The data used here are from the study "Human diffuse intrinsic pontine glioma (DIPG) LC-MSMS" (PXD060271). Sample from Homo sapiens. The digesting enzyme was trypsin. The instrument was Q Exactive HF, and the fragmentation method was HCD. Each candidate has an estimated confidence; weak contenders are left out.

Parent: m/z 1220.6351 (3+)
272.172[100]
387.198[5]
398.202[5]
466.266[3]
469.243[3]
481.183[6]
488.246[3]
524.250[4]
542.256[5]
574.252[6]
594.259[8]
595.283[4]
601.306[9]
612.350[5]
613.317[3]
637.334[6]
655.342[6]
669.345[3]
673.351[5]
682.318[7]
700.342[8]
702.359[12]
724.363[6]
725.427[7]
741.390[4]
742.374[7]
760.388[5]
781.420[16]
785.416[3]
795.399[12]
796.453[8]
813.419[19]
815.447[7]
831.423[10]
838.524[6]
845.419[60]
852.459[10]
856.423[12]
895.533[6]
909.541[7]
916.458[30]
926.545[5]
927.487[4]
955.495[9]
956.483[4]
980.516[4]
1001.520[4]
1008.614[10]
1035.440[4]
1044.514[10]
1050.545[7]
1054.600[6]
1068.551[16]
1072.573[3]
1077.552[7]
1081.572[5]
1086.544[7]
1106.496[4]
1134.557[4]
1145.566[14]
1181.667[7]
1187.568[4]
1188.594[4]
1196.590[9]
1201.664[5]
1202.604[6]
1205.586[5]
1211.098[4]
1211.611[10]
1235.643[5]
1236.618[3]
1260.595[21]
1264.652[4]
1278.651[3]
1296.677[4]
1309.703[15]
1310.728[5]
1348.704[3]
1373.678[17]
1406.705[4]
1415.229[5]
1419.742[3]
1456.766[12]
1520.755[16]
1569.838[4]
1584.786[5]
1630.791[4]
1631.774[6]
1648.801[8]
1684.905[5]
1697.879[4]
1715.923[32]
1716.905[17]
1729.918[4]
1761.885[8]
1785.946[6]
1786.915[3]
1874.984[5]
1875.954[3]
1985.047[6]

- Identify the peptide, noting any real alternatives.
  {"GSIASGSLSAPSAPIFQDVLLQFLDTQAPM(+15.99)LTDPR": 0.99}

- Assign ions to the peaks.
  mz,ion
272.172,y(2)
387.198,y(3)
398.202,b(5)-18
466.266,internal PSAPI
488.246,y(4)
542.256,b(7)-18
574.252,internal PM(+15.99)LTD
655.342,b(8)-18
673.351,b(8)
742.374,b(9)-18
760.388,b(9)
781.420,y(7)-64
813.419,b(10)-18
831.423,b(10)
845.419,y(7)
852.459,y(8)-64
916.458,y(8)
980.516,y(9)-64
1044.514,y(9)
1081.572,y(10)-64
1086.544,b(13)
1145.566,y(10)
1196.590,y(11)-64
1260.595,y(11)
1296.677,b(15)
1373.678,y(12)
1406.705,y(25)-17^2
1415.229,y(25)^2
1520.755,y(13)
1630.791,y(14)-18
1631.774,y(14)-17
1648.801,y(14)
1697.879,y(15)-64
1761.885,y(15)
1874.984,y(16)

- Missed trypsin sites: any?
  None were missed.